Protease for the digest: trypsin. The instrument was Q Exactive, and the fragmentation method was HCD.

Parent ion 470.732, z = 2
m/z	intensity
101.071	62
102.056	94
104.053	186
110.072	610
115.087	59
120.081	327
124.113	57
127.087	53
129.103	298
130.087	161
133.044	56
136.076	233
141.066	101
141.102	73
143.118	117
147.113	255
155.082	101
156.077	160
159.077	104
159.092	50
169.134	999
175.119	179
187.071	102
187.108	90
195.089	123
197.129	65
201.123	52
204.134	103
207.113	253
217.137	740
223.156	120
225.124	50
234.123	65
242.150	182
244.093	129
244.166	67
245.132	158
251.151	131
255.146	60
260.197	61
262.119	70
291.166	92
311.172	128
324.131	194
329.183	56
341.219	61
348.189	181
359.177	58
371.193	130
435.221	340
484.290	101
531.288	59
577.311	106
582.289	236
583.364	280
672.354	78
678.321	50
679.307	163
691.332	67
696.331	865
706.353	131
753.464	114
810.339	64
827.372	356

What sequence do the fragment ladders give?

The precursor at m/z 470.732 with charge 2+ has a neutral mass of 939.449 Da.

Reading the y ions from the C-terminus, with water plus a proton (19.018) as the start:
y1 147.113: +128.095 = K
y2 204.134: +57.021 = G
y3 291.166: +87.032 = S
y4 348.189: +57.023 = G
y5 435.221: +87.032 = S
y6 582.289: +147.068 = F
y7 696.331: +114.042 = N
y8 827.372: +131.041 = M
From the last y ion to the intact peptide (MH+): 113.08 = L/I

b ladder (N-terminus first), start = proton (1.007):
b2 245.132: +244.125 = a gap that fits F + P, or L/I + M (order open)
b3 359.177: +114.045 = N

The matched peptide is LMNFSGSGK, calculated mass 939.448 Da. The masses do not tell L from I, so that choice is not read from the ladders.

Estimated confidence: 99%
Ion assignments: 696.331 -> y7 | 217.137 -> a2 | 827.372 -> y8 | 435.221 -> y5 | 120.081 -> immonium F | 129.103 -> y1-H2O | 147.113 -> y1 | 582.289 -> y6 | 104.053 -> immonium M | 348.189 -> y4 | 679.307 -> y7-NH3 | 130.087 -> y1-NH3 | 245.132 -> b2 | 204.134 -> y2 | 291.166 -> y3 | 187.108 -> y2-NH3 | 262.119 -> int NF | 234.123 -> int NF-CO | 810.339 -> y8-NH3 | 359.177 -> b3 | 678.321 -> y7-H2O